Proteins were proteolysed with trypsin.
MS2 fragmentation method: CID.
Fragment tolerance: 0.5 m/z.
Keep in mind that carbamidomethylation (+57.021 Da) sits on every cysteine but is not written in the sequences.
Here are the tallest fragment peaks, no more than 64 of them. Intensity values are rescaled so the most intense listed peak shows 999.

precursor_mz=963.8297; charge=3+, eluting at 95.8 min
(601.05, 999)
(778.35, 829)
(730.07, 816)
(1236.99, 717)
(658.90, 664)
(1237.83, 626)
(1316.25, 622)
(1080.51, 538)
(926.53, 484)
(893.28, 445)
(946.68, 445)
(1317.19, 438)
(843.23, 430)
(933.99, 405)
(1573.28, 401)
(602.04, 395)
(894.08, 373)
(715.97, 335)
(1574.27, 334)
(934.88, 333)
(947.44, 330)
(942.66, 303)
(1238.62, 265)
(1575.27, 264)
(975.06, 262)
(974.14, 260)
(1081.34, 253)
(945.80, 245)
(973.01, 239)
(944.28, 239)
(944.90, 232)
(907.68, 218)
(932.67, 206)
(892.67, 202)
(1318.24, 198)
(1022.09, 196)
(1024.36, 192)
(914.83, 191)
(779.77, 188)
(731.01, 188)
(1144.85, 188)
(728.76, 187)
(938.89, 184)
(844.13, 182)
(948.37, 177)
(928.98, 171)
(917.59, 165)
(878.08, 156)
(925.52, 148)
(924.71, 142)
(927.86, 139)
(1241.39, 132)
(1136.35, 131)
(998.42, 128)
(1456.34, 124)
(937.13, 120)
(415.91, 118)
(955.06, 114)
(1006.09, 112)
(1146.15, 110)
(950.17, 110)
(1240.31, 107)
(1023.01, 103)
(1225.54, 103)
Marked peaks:
| m/z | ion |
|---|---|
| 601.05 | y5 |
| 730.07 | y6 +E |
| 843.23 | y7 +L |
| 974.14 | y8 +M |
| 1316.25 | y12 |
| 658.90 | y12 2+ |
| 1240.31 | b12 |
| 914.83 | b18 2+ |
| 1024.36 | b20 2+ +SM |
| 1080.51 | b21 2+ +L |
| 728.76 | b14-H2O 2+ |
| 778.35 | b15-H2O 2+ |
| 602.04 | y5 isotope |
| 844.13 | y7 isotope |
| 1317.19 | y12 isotope |
Best candidate: NLGTTPFEIPGLFSVPASSMLEPTLDR
Est. probability: 0.90
Modified residues: none
Molecular formula: C130H205N31O41S
Calculated monoisotopic mass: 2888.4630 Da
Precursor mass error: +1.5 ppm
Bond coverage: 7 of 26
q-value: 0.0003
Measured neutral mass: 2888.467 Da
Stretches of unproven order: N1-L12, F13-V15, P16-S18, P23-R27